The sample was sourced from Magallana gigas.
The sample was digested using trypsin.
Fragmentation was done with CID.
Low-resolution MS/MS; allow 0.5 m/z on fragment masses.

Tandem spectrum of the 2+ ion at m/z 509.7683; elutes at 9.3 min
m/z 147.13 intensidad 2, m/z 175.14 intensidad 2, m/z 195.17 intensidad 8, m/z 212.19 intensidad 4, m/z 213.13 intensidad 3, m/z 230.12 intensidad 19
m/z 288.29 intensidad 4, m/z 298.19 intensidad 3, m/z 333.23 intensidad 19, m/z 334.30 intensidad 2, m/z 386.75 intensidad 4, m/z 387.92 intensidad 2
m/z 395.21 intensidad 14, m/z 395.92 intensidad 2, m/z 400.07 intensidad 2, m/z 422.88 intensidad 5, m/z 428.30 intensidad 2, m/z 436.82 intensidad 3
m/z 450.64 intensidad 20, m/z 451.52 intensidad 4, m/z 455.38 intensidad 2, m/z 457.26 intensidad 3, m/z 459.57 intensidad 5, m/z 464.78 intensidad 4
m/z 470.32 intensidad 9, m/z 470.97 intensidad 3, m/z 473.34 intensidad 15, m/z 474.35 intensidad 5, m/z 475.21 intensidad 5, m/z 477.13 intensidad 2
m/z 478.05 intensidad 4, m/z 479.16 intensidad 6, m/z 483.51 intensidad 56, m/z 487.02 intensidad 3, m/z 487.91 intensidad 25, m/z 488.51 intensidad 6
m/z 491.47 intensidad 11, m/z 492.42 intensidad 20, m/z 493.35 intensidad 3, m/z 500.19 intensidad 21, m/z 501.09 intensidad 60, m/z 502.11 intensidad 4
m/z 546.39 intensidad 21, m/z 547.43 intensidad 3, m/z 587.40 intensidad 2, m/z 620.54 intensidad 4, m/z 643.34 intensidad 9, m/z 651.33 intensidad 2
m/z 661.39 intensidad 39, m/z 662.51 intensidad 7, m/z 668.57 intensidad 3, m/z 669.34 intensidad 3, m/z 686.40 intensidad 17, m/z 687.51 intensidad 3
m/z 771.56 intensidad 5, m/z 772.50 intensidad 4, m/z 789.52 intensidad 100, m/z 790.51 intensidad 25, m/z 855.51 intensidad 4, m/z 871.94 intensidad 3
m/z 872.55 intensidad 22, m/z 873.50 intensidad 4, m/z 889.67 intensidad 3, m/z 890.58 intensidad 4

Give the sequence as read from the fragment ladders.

Precursor record: m/z 509.7683 | charge 2+ | neutral mass 1017.522 Da.

y ladder, starting at 19.018 for water plus a proton, read from the C-terminus:
y1 147.13: +128.11 = K/Q
y2 333.23: +186.10 = W
y4 546.39: +213.16 = possibly G + R, or N + V (order not shown)
y5 661.39: +115.00 = D
y6 789.52: +128.13 = K/Q
Spacing between the final y ion and MH+: 229.01 = possibly D + N, or K/Q + T (order not shown)

For the b series, read from the N-terminus and start from a proton (1.007):
b2 230.12: +229.11 = possibly D + N, or K/Q + T (order not shown)
b4 473.34: +243.22 = possibly D + K/Q, or E + N, or G + W, or R + S (order not shown)
b5 587.40: +114.06 = N
b6 686.40: +99.00 = V
b7 872.55: +186.15 = W
From the last b ion up to MH+ less water: 127.97 = K/Q

Sequence with mass gaps: {229.11}(K/Q)DNVW(K/Q).

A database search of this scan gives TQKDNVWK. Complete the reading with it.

229.11: TQ, 229.106 by calculation
Calculated mass 1017.524 Da; observed 1017.522 Da.

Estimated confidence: 0.99
Explained peaks:
* 789.52 = y6
* 501.09 = precursor-H2O++
* 661.39 = y5
* 790.51 = y6 isotope
* 872.55 = b7
* 546.39 = y4
* 230.12 = b2
* 333.23 = y2
* 686.40 = b6
* 473.34 = b4
* 395.21 = y6++
* 643.34 = y5-H2O
* 662.51 = y5 isotope
* 771.56 = y6-H2O
* 474.35 = b4 isotope
* 855.51 = b7-NH3
* 212.19 = b2-H2O
* 873.50 = b7 isotope
* 547.43 = y4 isotope
* 687.51 = b6 isotope
* 587.40 = b5
* 147.13 = y1
* 455.38 = b4-H2O